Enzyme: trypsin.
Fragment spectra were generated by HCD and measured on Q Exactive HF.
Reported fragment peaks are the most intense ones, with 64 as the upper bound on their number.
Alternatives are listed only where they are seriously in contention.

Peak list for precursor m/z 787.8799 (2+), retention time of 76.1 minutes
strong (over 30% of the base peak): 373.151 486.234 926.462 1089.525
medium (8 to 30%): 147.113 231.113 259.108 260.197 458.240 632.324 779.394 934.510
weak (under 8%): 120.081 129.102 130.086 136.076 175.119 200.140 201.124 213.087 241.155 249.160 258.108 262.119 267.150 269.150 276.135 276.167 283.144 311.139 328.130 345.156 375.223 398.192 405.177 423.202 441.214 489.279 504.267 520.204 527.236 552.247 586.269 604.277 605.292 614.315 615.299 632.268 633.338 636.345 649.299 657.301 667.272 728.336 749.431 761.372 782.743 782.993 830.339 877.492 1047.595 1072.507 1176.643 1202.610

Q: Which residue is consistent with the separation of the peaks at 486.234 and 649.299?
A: A residue mass of 163.063, that of tyrosine (Y), matches the observed gap of 163.065.

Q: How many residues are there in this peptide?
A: 12 residues in total.

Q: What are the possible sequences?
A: [Gln->pyro-Glu]-QFNLYFFQEDIK
Posterior probability: 0.99

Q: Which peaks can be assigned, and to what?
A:
- 120.081: imm(F)
- 129.102: y1-H2O
- 130.086: y1-NH3
- 136.076: imm(Y)
- 147.113: y1
- 231.113: a2
- 258.108: int(QE)
- 259.108: b2
- 260.197: y2
- 262.119: int(FN)
- 276.135: int(FQ)
- 283.144: int(YF-CO)
- 311.139: int(YF)
- 345.156: a3
- 373.151: b3
- 375.223: y3
- 405.177: int(FQE)
- 423.202: int(FFQ)
- 458.240: a4
- 486.234: b4
- 504.267: y4
- 520.204: int(FQED)
- 552.247: int(FFQE)
- 586.269: int(YFFQ)
- 614.315: y5-H2O
- 615.299: y5-NH3
- 632.268: b5-NH3
- 632.324: y5
- 649.299: b5
- 779.394: y6
- 926.462: y7
- 1072.507: y8-NH3
- 1089.525: y8
- 1202.610: y9

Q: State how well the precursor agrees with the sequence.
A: Error in ppm: 0.0 (calculated m/z 787.8799).

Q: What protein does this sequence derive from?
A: Sll0272 protein (sll0272, P74394), residues 97 to 108.

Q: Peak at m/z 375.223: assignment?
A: m/z 375.223 is due to y3, that is, the last 3 residues (DIK), charge 1+.